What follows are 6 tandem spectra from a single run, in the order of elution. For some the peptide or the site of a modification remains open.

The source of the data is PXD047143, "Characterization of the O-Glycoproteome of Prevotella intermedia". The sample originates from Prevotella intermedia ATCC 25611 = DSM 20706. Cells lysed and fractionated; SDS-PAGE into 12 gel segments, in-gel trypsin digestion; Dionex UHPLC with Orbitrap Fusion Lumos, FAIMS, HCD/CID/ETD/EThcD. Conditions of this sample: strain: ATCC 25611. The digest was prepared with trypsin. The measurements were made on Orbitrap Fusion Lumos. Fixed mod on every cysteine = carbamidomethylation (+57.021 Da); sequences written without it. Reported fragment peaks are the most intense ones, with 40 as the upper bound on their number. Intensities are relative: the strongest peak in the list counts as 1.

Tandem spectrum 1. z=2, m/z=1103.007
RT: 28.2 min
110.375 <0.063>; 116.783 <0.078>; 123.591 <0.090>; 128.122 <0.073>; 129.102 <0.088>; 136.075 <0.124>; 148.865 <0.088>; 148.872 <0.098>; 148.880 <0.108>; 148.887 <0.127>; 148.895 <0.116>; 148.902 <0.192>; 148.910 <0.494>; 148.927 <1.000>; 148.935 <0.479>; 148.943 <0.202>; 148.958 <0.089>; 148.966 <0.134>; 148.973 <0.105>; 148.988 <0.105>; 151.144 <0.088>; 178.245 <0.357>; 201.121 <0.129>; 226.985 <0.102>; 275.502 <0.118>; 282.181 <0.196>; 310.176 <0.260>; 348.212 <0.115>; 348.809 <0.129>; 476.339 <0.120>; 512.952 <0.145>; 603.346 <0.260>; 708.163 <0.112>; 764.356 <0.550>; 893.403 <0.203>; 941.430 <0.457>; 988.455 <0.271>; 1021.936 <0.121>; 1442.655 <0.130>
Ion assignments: y2 +YK = 310.176; y6 = 764.356; b2 +LS = 201.121; b8 = 893.403; y1-18 = 129.102; b3-18 = 282.181; immonium Y = 136.075
Proposed sequence: LSVYNSNDQYKEPNNEYK
ID confidence: 0.60
Observed mass: 2203.999 Da

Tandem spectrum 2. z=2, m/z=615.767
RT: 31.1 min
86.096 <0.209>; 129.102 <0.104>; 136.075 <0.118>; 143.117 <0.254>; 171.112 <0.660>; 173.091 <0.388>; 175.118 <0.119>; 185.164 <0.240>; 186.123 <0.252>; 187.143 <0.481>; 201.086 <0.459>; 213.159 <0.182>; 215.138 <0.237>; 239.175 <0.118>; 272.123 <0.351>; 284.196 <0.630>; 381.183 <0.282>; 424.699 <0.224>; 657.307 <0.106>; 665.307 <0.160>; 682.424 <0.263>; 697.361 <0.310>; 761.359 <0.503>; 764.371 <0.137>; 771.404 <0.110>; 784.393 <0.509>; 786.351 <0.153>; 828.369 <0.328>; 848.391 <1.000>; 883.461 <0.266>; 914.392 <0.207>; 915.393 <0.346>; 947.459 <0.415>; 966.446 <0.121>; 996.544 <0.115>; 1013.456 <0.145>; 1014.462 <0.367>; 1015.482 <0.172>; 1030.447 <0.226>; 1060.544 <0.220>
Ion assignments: y5 = 665.307; y6 +Y = 828.369; y8 +AM = 1030.447; b2 +AE = 201.086; b3 +A = 272.123; y1-18 = 129.102; y6-64 = 764.371; y8-64 = 966.446; a2 = 173.091; immonium Y = 136.075
Proposed sequence: AEAMYNAM(+15.99)WK
ID confidence: 0.90
Bond coverage: 4 of 9 | Observed mass: 1229.519 Da | Residues the ladder does not order: A1-E2, N6-K10
Likely also present: AVLVSPM(+15.99)QVDR, 2+, precursor 615.83. Ions: b2 = 171.112; y1 = 175.118; b3 = 284.196; y6 = 761.359; y7 = 848.391; y8 = 947.459; y9 = 1060.544

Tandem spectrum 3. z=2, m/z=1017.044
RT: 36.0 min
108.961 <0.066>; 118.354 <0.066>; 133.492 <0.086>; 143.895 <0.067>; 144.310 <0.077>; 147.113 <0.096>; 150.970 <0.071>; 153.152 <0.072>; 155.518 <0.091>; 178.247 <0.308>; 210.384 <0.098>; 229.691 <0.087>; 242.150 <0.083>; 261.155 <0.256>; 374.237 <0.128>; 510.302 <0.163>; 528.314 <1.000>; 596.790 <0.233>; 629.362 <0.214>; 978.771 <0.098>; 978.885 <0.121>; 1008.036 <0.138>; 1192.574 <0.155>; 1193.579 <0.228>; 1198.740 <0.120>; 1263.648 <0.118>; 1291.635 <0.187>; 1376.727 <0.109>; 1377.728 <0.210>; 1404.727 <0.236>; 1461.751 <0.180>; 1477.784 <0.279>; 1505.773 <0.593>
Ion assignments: y1 +K = 147.113; y3 +GG = 261.155; y4 +I = 374.237; y6 +PG = 528.314; y7 +T = 629.362; b2 +LQ = 242.150; b9 = 1192.574; b9^2 = 596.790; b10 +V = 1291.635; b11 +I = 1404.727; b12 +T = 1505.773; a10 = 1263.648; a11 = 1376.727; a12 = 1477.784; parent-18^2 = 1008.036; b9 iso1 = 1193.579
Proposed sequence: LQRPYNYQEVITPGIGGK
ID confidence: 0.90
Bond coverage: 8 of 17 | Observed mass: 2032.073 Da | Residues the ladder does not order: L1-Q2, R3-E9, P13-G14

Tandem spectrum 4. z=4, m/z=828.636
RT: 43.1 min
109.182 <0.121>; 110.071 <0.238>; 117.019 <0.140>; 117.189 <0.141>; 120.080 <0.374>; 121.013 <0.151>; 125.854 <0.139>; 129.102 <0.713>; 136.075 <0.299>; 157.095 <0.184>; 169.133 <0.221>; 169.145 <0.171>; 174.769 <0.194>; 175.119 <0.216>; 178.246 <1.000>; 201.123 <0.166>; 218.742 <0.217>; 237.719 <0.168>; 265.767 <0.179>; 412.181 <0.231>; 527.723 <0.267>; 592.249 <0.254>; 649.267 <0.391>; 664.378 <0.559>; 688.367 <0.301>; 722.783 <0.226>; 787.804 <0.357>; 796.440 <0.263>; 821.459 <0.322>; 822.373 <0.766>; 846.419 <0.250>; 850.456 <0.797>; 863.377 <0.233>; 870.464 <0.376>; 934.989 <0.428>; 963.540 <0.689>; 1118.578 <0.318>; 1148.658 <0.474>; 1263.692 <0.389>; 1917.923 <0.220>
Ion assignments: y1 +R = 175.119; y5 = 664.378; y6 +W = 850.456; y7 +L = 963.540; y9 +GK = 1148.658; y10 +D = 1263.692; y13^2 +TVQ = 796.440; b8^2 = 527.723; b10^2 +QD = 649.267; b11^2 +M(+15.99) = 722.783; immonium H = 110.071; immonium F = 120.080; immonium Y = 136.075
Proposed sequence: LEQHYHDMQDM(+15.99)EFTVQDGKLWFLQTR
ID confidence: 0.90
Bond coverage: 10 of 25 | Observed mass: 3310.515 Da | Residues the ladder does not order: L1-M8, Q9-D10, E12-F13, T14-Q16, G18-K19, F22-T25

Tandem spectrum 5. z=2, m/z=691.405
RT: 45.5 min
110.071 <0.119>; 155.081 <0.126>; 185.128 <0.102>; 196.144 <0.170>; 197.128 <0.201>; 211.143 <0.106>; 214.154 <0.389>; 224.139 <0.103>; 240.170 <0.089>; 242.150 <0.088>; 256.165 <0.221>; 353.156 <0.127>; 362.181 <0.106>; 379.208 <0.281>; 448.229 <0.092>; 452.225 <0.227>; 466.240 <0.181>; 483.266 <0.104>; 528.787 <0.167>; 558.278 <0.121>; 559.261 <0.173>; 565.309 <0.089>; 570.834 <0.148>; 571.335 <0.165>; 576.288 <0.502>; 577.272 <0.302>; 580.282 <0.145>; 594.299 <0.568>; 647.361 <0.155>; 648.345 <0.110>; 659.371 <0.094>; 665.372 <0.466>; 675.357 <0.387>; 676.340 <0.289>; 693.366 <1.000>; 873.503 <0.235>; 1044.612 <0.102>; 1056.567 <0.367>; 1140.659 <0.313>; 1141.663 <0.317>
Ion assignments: y6 = 659.371; y8 +TI = 873.503; y11 +PGI = 1140.659; y11^2 = 570.834; b2 +QL = 242.150; b2-18 = 224.139; a2 = 214.154; y11^2 iso1 = 571.335; y11 iso1 = 1141.663
Proposed sequence: QLPGITINDGIIK
ID confidence: 0.90
Bond coverage: 3 of 12 | Observed mass: 1380.795 Da | Residues the ladder does not order: Q1-L2, P3-I5, T6-I7, N8-K13

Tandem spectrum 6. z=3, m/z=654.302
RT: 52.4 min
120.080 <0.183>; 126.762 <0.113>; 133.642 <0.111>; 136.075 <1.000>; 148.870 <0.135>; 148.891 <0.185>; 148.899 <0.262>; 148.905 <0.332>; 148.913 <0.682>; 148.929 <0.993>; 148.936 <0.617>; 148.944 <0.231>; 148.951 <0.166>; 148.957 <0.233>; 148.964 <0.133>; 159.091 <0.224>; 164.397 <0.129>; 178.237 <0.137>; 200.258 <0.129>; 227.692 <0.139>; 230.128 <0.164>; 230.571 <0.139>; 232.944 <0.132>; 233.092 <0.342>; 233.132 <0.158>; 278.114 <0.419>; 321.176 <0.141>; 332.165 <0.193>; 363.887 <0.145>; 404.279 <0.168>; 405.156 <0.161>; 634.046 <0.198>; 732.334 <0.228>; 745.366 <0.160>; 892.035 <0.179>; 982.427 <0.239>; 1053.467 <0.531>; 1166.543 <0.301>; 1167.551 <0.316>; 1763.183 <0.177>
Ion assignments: y6 = 732.334; y8 +SY = 982.427; y9 +A = 1053.467; y10 +L = 1166.543; b2 +YN = 278.114; internal AM(+15.99)L = 332.165; internal WAM(+15.99) = 405.156; immonium Y = 136.075; immonium W = 159.091; y10 iso1 = 1167.551
Proposed sequence: YNWAM(+15.99)LLASYMHTTDK
ID confidence: 0.90
Bond coverage: 5 of 15 | Observed mass: 1959.884 Da | Residues the ladder does not order: Y1-N2, W3-L6, S9-Y10, M11-K16